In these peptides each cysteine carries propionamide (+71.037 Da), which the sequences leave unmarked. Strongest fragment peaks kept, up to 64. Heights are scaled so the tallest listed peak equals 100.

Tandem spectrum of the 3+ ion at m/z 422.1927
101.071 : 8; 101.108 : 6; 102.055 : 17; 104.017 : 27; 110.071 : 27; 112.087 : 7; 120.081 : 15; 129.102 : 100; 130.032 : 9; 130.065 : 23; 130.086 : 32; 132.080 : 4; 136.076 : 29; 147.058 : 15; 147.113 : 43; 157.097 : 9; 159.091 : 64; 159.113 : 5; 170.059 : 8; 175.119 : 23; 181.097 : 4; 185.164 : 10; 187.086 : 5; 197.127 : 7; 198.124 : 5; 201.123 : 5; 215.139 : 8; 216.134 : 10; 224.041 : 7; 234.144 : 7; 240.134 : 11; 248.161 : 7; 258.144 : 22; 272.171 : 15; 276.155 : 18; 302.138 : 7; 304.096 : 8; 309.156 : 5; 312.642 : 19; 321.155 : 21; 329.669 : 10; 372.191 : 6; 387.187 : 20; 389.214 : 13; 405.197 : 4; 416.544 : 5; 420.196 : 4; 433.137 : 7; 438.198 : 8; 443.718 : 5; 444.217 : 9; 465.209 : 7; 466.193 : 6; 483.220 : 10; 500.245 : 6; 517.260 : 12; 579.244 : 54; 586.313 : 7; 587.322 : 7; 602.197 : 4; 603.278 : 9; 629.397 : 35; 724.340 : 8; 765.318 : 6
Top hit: KENQWCEEK - very high, 99%
Modified residues: only the fixed ones; Molecular formula: C53H81N15O19S; Monoisotopic mass: 1263.5554 Da; Precursor mass error: +0.7 ppm; Share of listed intensity explained: 46%; Cleavages seen: 7 of 8; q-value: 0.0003; Source protein: S-phase kinase-associated protein 1 (SKP1, P63208); Position in protein: 155-163; Taxon: Homo sapiens
Interpreted peaks: 147.113 y1, 276.155 y2, 405.197 y3, 579.244 y4, 765.318 y5, 258.144 b2, 372.191 b3, 500.245 b4, 129.102 y1-H2O, 130.086 y1-NH3, 387.187 y3-H2O, 240.134 b2-H2O, 483.220 b4-NH3, 101.108 a1, 433.137 int(CEE), 101.071 imm(Q), 102.055 imm(E), 159.091 imm(W)

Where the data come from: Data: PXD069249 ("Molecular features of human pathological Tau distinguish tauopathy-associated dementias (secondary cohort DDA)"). In terms of species, the sample is from Homo sapiens. Brain homogenised, sarkosyl-insoluble fraction isolated, FASP digestion with trypsin, C18 desalting; nanoLC (120 min gradient, C18) on Q Exactive, label-free DDA with HCD. Conditions of this sample: material: brain tissue, Brodmann area 39; extract: sarkosyl-insoluble fraction; clinical group: Pick's disease. Digestion enzyme: trypsin. MS instrument: Q Exactive HF | fragmentation: HCD.